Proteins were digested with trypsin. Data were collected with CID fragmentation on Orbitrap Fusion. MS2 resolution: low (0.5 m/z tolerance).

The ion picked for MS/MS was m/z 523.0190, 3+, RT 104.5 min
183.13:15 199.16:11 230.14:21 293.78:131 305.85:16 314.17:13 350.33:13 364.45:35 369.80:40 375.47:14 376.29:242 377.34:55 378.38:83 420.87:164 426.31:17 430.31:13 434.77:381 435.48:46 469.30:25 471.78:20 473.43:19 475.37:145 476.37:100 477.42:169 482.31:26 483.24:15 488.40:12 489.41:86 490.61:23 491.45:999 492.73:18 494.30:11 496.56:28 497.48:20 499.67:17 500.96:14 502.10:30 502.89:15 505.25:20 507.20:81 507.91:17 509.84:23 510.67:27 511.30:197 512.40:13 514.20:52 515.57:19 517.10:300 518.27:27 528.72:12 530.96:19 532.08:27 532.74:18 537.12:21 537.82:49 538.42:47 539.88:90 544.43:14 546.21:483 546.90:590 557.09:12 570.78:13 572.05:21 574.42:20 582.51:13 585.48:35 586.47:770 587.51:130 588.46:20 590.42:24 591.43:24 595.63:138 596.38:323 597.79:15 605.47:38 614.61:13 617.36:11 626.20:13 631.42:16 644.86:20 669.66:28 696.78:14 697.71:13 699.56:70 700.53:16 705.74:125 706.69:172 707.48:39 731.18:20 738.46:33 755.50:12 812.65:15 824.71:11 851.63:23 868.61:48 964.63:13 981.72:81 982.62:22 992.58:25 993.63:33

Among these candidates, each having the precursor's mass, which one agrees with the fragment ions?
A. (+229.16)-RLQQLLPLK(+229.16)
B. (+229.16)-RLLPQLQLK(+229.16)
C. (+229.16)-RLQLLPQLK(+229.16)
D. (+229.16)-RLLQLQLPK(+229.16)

Final answer: A, (+229.16)-RLQQLLPLK(+229.16).

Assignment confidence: 0.99
Peak annotations:
* 293.78 = y3^2+
* 376.29 = y1
* 377.34 = y1 isotope
* 378.38 = b4^2+
* 434.77 = b5^2+
* 489.41 = y2
* 491.45 = b6^2+
* 517.10 = precursor-18^3+
* 539.88 = b7^2+
* 586.47 = y3
* 587.51 = y3 isotope
* 596.38 = b8^2+
* 699.56 = y4
* 700.53 = y4 isotope
* 738.46 = b4-17
* 851.63 = b5-17
* 868.61 = b5
* 981.72 = b6
* 982.62 = b6 isotope